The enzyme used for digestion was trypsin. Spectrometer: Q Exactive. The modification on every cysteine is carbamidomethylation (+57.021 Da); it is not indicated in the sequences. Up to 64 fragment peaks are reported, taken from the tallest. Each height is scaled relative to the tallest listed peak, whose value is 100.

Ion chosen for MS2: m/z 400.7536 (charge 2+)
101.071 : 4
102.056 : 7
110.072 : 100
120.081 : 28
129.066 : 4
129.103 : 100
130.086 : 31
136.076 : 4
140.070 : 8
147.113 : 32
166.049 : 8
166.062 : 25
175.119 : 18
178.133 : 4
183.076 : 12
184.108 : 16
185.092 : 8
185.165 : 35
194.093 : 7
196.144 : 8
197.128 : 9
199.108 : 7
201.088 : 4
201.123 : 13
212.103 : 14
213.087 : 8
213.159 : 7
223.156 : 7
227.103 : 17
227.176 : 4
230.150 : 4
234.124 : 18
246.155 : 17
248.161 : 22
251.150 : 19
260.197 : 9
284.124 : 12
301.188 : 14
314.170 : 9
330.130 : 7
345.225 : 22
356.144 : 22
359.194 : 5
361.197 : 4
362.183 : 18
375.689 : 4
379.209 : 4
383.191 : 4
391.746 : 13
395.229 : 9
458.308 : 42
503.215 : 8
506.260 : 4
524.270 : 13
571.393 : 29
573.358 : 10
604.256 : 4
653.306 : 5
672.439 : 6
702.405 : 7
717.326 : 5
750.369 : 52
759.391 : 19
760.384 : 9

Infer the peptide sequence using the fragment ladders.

The 2+ precursor at m/z 400.7536 corresponds to a neutral mass of 799.493 Da.

We read the y series from the C-terminus, starting from water plus a proton (19.018):
y1 175.119: +156.101 = R
y2 246.155: +71.036 = A
y3 345.225: +99.070 = V
y4 458.308: +113.083 = L/I
y5 571.393: +113.085 = L/I
y6 672.439: +101.046 = T
Beyond the last y ion, up to the whole peptide (MH+): 128.06 = Q

Result: QTILVAR, 799.492 Da (calculated). Telling L from I takes more than these masses.

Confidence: confident
Peak labels:
101.071: a1
175.119: y1
212.103: b2-H2O
213.087: b2-NH3
246.155: y2
345.225: y3
391.746: precursor-H2O^2+
458.308: y4
571.393: y5
672.439: y6